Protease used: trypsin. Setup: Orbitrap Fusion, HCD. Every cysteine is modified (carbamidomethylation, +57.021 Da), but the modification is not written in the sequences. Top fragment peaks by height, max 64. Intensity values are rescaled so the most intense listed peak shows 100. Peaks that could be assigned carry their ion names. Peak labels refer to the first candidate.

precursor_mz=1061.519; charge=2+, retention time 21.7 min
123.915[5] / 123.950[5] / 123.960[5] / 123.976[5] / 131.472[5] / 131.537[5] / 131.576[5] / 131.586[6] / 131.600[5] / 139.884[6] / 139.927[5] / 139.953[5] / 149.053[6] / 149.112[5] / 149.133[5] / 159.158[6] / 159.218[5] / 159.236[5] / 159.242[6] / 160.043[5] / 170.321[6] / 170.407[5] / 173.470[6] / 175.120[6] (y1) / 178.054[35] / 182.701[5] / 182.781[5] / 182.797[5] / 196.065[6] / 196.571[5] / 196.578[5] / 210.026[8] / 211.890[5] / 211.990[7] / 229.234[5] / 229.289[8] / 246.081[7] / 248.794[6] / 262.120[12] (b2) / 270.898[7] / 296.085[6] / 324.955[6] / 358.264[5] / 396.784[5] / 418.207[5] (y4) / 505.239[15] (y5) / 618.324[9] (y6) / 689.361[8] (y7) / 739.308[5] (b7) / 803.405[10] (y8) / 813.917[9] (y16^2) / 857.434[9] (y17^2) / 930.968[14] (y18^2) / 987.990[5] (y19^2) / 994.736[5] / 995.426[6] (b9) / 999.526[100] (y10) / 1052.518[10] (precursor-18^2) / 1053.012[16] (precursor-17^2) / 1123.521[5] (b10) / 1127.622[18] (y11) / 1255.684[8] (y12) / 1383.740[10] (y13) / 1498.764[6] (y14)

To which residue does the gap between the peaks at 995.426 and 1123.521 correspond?
The observed gap, 128.095, agrees with the residue mass of lysine (K), 128.095.

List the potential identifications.
FNFSGADQQKPVNAISGGER - very strong

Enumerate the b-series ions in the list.
b2, b7, b9 and b10.